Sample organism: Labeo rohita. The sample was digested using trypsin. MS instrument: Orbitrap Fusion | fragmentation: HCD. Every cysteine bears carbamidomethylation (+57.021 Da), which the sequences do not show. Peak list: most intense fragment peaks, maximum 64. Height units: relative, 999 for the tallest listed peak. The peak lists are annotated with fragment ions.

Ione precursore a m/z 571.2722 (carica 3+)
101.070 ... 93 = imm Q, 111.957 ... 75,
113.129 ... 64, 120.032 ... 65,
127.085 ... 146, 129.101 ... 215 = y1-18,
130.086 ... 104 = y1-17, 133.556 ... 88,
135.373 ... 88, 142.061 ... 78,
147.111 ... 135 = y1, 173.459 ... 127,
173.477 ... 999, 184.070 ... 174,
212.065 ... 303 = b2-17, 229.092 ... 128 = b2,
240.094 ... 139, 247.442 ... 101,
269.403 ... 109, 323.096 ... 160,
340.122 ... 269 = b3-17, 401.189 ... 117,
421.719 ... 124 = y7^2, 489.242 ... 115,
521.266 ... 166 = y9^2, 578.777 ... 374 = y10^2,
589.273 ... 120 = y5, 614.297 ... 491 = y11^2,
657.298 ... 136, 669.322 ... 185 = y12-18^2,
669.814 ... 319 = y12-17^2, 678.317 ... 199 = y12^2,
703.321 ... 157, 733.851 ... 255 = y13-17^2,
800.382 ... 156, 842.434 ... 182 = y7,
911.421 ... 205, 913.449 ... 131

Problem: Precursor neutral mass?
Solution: First m/z − 1.00728, then × 3: 1710.795 Da.

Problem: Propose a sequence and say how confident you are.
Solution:
- NNQQADQAPRPESEK (prob. 0.99)

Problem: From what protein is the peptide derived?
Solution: CKLF-like MARVEL transmembrane domain-containing protein 6 (H4Q32_017315, A0ABQ8LXK4), residues 133 to 147.

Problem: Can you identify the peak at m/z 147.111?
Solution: The signal at m/z 147.111 corresponds to y1, namely the last residue (K), charge 1+.

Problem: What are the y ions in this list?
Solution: y1, y5, y7, y9, y10, y11 and y12.

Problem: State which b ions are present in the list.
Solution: b2.